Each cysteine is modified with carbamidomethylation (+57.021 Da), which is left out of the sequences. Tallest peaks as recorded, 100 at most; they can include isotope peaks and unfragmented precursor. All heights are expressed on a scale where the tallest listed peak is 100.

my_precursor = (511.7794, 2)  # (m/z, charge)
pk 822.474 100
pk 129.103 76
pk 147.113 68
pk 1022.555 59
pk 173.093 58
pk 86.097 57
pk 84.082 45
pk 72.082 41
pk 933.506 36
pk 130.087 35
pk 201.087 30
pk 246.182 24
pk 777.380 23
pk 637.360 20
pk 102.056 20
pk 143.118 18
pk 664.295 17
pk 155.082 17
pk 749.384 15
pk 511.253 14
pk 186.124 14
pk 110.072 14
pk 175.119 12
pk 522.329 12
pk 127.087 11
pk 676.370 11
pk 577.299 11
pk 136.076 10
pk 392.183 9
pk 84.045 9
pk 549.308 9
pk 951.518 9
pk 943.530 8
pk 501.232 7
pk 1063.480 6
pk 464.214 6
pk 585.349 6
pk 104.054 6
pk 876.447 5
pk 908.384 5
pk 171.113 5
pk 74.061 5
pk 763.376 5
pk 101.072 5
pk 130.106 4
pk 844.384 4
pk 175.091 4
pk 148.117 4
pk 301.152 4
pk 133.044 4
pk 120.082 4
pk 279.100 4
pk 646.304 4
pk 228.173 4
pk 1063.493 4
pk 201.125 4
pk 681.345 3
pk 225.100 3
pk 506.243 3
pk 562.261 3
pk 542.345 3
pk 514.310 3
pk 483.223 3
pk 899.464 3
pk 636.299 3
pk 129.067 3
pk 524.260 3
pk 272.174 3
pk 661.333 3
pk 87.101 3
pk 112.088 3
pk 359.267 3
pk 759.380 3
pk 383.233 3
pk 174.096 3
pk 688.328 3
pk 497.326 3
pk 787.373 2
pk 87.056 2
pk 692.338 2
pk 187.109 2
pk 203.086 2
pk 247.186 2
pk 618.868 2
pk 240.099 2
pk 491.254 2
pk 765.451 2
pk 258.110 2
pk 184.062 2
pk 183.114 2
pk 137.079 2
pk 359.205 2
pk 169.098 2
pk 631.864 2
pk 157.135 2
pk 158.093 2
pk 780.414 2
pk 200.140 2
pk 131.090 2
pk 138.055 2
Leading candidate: AEGKDYIVK
Match confidence: 0.99
Other possibilities: -
Calculated mass: 1021.5444 Da
Error: -0.2 ppm
Share of listed intensity explained: 75%
Observed mass: 1021.544 Da
Residues the ladder does not order: none
Explained peaks:
* 822.47 = y7
* 129.10 = y1-H2O
* 147.11 = y1
* 1022.56 = precursor
* 173.09 = a2
* 86.10 = immonium L/I
* 84.08 = immonium K-NH3
* 72.08 = immonium V
* 933.51 = y8-H2O
* 130.09 = y1-NH3
* 201.09 = b2
* 246.18 = y2
* 777.38 = b7
* 637.36 = y5
* 102.06 = immonium E
* 664.30 = b6
* 749.38 = a7
* 186.12 = internal-GK
* 522.33 = y4
* 136.08 = immonium Y
* 392.18 = internal-DYI
* 84.05 = immonium E-H2O
* 951.52 = y8
* 501.23 = b5
* 464.21 = internal-GKDY
* 876.45 = b8
* 130.11 = y1-H2O+i
* 148.12 = y1+i
* 301.15 = internal-GKD
* 279.10 = internal-DY
* 228.17 = y2-H2O
* 483.22 = b5-H2O
* 636.30 = a6
* 87.10 = immonium L/I+i
* 359.27 = y3
* 383.23 = y6(2+)
* 174.10 = a2+i
* 247.19 = y2+i
* 240.10 = b3-H2O
* 491.25 = internal-DYIV
* 765.45 = y6
* 258.11 = b3
* 137.08 = immonium Y+i
* 131.09 = y1-NH3+i

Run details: The sample derives from Enterobacter cloacae. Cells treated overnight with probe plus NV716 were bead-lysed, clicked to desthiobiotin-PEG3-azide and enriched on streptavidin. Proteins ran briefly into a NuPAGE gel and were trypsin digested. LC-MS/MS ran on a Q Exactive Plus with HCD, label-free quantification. Sample details: strain: ATCC 23355; material: cell lysate; extract: streptavidin enrichment of click-labelled proteins. The protease here was trypsin. The mass spectrometer used for acquisition was Q Exactive Plus. The software merged each recognised isotope cluster into one peak at charge 1.